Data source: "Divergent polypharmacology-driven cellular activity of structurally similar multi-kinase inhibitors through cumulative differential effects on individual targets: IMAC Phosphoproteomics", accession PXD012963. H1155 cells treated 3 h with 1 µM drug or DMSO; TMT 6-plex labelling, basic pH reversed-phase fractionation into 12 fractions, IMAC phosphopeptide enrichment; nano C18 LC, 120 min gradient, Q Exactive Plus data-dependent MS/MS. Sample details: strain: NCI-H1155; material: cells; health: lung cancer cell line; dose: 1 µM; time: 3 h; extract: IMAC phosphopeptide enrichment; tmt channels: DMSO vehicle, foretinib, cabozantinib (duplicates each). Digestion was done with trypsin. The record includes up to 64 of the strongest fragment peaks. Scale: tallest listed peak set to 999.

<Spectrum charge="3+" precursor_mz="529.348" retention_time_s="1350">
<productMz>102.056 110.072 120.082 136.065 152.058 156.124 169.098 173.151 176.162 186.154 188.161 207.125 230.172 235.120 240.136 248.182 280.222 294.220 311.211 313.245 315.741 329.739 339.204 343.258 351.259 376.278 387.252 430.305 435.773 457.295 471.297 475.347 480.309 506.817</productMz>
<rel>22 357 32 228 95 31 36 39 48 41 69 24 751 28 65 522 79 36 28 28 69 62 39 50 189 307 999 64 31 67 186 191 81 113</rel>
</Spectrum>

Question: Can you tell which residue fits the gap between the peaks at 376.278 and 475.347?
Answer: That is a gap of 99.069, so it matches valine (V) (residue mass 99.068).

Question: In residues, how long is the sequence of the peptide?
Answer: Residue count: 9.

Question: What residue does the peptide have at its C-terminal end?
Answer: Lysine, K.

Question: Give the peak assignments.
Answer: {"376.278": "y1+", "475.347": "y2+", "294.220": "b1++", "329.739": "b2++", "387.252": "b3++", "471.297": "b5++", "506.817": "b6++", "240.136": "internal-PAA", "339.204": "internal-PAAV", "230.172": "tag ion"}

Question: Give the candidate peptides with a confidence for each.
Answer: [TMT6plex]-K[TMT6plex]ADPAAVVK[TMT6plex] [confident, 99%]